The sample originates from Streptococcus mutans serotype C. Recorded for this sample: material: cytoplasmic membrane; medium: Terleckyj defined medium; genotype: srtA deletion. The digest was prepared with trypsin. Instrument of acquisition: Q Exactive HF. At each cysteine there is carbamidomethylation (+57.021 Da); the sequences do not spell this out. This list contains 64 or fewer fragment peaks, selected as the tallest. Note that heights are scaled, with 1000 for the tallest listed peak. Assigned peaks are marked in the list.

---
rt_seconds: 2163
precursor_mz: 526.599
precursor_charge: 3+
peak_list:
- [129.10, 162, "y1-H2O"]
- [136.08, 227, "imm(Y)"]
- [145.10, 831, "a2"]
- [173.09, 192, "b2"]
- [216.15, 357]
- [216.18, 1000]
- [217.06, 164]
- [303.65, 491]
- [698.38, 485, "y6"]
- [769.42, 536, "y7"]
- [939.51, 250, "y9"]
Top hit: TASEYSGLAVESHVK [probable, 90%]
Mods: none | Elemental formula: C68H108N18O25 | Calculated monoisotopic mass: 1576.7733 Da | Explained intensity: 57% | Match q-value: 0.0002 | Species: Streptococcus mutans | Precursor neutral mass: 1576.775 Da